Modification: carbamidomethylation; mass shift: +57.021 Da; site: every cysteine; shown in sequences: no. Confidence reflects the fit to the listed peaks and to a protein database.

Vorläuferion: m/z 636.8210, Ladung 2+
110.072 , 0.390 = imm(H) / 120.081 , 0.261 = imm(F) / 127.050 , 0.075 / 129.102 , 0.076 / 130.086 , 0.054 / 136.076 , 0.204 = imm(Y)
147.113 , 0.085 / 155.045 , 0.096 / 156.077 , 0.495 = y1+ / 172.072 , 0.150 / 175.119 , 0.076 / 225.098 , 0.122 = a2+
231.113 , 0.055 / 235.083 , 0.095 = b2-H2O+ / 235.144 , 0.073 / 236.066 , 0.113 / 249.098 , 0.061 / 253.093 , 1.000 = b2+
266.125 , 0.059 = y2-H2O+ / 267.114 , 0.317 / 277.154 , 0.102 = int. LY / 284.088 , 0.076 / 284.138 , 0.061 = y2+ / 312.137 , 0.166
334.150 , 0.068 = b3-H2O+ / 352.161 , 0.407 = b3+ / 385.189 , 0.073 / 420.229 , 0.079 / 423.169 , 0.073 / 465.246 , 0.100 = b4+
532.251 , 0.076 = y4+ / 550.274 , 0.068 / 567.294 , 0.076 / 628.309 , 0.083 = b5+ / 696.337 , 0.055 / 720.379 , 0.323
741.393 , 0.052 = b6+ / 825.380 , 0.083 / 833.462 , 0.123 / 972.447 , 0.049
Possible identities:
* DHVLYLFTQH (99%)
Formula: C60H85N15O16 | Error: -1.9 ppm | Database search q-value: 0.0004 | Residues the ladder does not order: D1-H2, F7-T8

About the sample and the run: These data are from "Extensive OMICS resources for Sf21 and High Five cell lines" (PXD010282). Species in the dataset: Spodoptera frugiperda and Trichoplusia ni. Sample conditions: strain: Sf21; material: cells; extract: tryptic peptides, high pH reversed-phase prefractionated; method: MaxQuant Andromeda peak list, HCD FTMS. Protease: trypsin. Note that fragments of known charge are reported as if singly charged.